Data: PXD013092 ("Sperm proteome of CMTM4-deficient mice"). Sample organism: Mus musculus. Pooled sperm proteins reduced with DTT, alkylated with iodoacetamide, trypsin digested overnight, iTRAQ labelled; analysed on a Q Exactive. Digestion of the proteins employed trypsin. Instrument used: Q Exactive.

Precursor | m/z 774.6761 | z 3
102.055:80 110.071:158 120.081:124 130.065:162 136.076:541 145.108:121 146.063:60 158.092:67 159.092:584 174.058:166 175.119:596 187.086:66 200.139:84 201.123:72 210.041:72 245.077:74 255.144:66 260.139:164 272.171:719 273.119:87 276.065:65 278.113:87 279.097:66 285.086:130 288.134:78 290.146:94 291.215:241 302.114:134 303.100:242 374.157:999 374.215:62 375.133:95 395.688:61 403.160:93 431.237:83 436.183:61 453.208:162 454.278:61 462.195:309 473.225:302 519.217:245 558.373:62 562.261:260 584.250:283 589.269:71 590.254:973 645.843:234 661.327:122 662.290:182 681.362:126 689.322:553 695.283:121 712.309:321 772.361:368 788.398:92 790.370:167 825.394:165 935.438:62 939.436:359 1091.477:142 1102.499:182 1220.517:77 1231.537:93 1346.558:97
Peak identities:
* 175.119 = y1 +R
* 290.146 = y2 +D
* 453.208 = y3 +Y
* 584.250 = y4 +M
* 712.309 = y5 +Q
* 825.394 = y6 +I
* 939.436 = y7 +N
* 1102.499 = y8 +Y
* 1231.537 = y9 +E
* 1346.558 = y10 +D
* 260.139 = b1 +(+144.10)-N(+0.98)
* 462.195 = b3 +SD
* 519.217 = b4 +G
* 590.254 = b5 +A
* 689.322 = b6 +V
* 790.370 = b7 +T
* 1091.477 = b9 +WD
* 1220.517 = b10 +E
* 158.092 = y1-NH3
* 273.119 = y2-NH3
* 436.183 = y3-NH3
* 695.283 = y5-NH3
* 772.361 = b7-H2O
* 562.261 = a5
* 661.327 = a6
* 201.123 = int. VT
* 245.077 = int. DE
* 278.113 = int. YN
* 279.097 = int. YD
* 288.134 = int. TW
* 302.114 = int. WD
* 403.160 = int. TWD
* 102.055 = imm. E
* 136.076 = imm. Y
* 159.092 = imm. W
* 145.108 = whole tag
Top hit: (+144.10)-N(+0.98)SDGAVTWDEYNIQMYDR
Conf.: 0.99
Modified residues: an iTRAQ 4-plex tag on the N-terminus and deamidation on N1
Monoisotopic mass: 2321.0028 Da
Mass error: +1.6 ppm
Protein match: Reticulocalbin-2 (Rcn2, Q8BP92)
Location: 115-132
Taxon: Mus musculus
Neutral mass: 2321.006 Da